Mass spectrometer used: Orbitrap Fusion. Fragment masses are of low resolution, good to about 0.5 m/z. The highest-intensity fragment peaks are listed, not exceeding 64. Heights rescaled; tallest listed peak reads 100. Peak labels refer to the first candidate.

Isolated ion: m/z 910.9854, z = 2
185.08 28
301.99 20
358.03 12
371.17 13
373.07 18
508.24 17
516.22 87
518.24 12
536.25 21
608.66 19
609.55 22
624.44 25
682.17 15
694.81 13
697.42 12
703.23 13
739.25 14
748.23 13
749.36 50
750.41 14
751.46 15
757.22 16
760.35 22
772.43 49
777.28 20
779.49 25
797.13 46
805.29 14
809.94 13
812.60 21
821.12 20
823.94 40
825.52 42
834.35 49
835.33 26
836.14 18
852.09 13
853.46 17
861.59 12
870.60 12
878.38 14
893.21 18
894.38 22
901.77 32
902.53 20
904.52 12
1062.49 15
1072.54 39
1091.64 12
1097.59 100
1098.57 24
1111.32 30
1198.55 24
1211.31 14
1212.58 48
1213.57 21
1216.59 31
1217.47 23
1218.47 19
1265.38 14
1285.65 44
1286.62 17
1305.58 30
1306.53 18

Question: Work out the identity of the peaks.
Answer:
- y1 +R[Label:13C(6)15N(4)], 185.08
- y4 +PPH, 516.22
- y6 +PK[Label:13C(6)15N(2)], 749.36
- y10, 1097.59
- y11 +T, 1198.55
- y12 +S, 1285.65
- y17 2+, 834.35
- b7, 536.25
- b11, 878.38
- b13 +GH, 1072.54
- b15 +PK[Label:13C(6)15N(2)], 1305.58
- b7-H2O, 518.24
- a7, 508.24
- p-H2O 2+, 901.77
- y6 isotope, 750.41
- y10 isotope, 1098.57
- y12 isotope, 1286.62
- b15 isotope, 1306.53

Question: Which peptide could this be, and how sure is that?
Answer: {"PGGGPGLSTPGGHPK[Label:13C(6)15N(2)]PPHR[Label:13C(6)15N(4)]": 0.99}

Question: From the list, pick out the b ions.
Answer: b7, b11, b13 and b15.

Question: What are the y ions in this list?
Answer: y1, y4, y6, y10, y11, y12 and y17.

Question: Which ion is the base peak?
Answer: The identity of the m/z 1097.59 peak is y10: the last 10 residues (PGGHPKPPHR), charge 1+.